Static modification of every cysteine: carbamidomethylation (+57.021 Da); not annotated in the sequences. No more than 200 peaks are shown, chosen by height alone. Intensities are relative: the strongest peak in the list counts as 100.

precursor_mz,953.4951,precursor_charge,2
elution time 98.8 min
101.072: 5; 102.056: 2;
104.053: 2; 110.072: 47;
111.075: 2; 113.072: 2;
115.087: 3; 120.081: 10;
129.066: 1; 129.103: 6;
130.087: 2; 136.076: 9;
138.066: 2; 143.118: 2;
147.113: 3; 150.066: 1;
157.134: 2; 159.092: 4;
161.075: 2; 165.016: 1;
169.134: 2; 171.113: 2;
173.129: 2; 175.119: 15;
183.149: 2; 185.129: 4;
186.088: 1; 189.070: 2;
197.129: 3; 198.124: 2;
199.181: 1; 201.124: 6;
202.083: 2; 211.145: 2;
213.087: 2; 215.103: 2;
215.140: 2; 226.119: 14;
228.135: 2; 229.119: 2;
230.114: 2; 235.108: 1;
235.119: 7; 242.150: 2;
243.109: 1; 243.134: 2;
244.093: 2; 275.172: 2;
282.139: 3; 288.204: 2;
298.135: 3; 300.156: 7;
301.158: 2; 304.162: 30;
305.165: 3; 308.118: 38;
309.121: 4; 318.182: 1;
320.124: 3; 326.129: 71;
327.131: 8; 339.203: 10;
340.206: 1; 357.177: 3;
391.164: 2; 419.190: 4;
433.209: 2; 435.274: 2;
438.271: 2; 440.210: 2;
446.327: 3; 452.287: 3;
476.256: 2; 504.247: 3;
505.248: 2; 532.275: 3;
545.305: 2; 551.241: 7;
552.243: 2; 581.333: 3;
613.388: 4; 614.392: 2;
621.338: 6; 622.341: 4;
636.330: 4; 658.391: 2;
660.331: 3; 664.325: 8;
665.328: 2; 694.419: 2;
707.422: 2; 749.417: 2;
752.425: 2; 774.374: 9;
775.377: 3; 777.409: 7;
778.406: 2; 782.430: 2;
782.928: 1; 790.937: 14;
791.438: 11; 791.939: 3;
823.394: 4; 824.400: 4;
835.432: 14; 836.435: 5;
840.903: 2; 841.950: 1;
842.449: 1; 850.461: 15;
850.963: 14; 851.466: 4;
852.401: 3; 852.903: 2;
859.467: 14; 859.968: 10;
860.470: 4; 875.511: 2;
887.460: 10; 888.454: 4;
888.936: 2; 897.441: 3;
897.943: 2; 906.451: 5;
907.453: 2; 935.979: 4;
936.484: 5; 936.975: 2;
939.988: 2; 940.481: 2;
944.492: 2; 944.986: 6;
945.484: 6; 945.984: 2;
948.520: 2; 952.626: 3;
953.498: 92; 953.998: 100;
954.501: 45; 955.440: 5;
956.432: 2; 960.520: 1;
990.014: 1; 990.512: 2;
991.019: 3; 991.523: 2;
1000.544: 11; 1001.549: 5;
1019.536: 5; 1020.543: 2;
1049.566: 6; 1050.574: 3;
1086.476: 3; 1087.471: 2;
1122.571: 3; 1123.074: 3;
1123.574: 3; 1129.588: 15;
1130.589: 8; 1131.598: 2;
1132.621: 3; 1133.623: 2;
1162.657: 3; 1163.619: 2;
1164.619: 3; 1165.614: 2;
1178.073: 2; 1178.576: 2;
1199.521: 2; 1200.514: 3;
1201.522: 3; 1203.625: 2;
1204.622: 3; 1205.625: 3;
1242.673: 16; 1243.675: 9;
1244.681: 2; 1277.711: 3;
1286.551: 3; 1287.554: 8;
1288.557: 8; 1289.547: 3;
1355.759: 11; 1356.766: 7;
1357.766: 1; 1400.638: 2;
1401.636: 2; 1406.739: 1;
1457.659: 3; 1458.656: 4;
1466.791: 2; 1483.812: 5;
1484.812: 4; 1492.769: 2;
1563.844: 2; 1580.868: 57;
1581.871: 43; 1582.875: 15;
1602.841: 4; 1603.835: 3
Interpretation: GMHPQLLELLNQLDER
Chance of being right: 99%
Mods: none | Molecular formula: C82H136N24O26S | Monoisotopic mass: 1904.9778 Da | Mass error: -1.1 ppm | Intensity explained: 75% | Bonds covered: 14 of 15
Fragment ions: 953.998 is prec^2 isotope; 953.498 is prec^2; 326.129 is b3; 1580.868 is y13; 110.072 is imm(H); 954.501 is prec^2 2nd isotope; 1581.871 is y13 isotope; 308.118 is b3-H2O; 304.162 is y2; 1242.673 is y10; 1582.875 is y13 2nd isotope; 175.119 is y1; 850.461 is y14-H2O^2; 1129.588 is y9; 790.937 is y13^2; 226.119 is int PQ; 859.467 is y14^2; 850.963 is y14-H2O^2 isotope; 1355.759 is y11; 791.438 is y13^2 isotope; 1000.544 is y8; 859.968 is y14^2 isotope; 339.203 is int PQL; 887.460 is y7; 1243.675 is y10 isotope; 774.374 is y6; 1130.589 is y9 isotope; 327.131 is b3 isotope; 664.325 is b6; 551.241 is b5; 235.119 is int HP; 777.409 is b7; 1356.766 is y11 isotope; 201.124 is int LD-CO; 944.986 is prec-NH3^2; 945.484 is prec-NH3^2 isotope; 1483.812 is y12; 906.451 is b8; 1001.549 is y8 isotope; 1019.536 is b9; 101.072 is imm(Q); 636.330 is a6; 309.121 is b3-H2O isotope; 851.466 is y14-H2O^2 2nd isotope; 1484.812 is y12 isotope; 1602.841 is b14; 860.470 is y14^2 2nd isotope; 419.190 is y3; 452.287 is int PQLL; 791.939 is y13^2 2nd isotope; 1132.621 is b10; 305.165 is y2 isotope; 581.333 is int PQLLE; 532.275 is y4; 1603.835 is b14 isotope; 298.135 is a3; 775.377 is y6 isotope; 357.177 is int QLD; 660.331 is y5; 229.119 is int LD; 1563.844 is y13-NH3; 944.492 is prec-H2O^2; 228.135 is int LN; 198.124 is int PQ-CO; 749.417 is a7; 945.984 is prec-NH3^2 2nd isotope; 104.053 is imm(M); 242.150 is int QL; 1244.681 is y10 2nd isotope; 778.406 is b7 isotope; 694.419 is int PQLLEL; 215.140 is int LE-CO; 665.328 is b6 isotope; 1131.598 is y9 2nd isotope; 907.453 is b8 isotope; 1466.791 is y12-NH3; 161.075 is a2; 102.056 is imm(E); 189.070 is b2; 552.243 is b5 isotope; 1133.623 is b10 isotope; 782.430 is y13-NH3^2; 243.134 is int LE; 111.075 is imm(H) isotope; 1020.543 is b9 isotope; 782.928 is y13-NH3^2 isotope; 243.109 is int NQ; 340.206 is int PQL isotope; 1357.766 is y11 2nd isotope

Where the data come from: The sample comes from Homo sapiens. Experimental condition: material: bladder tissue; method: LC-MS/MS, Q Exactive HF. These are HCD spectra.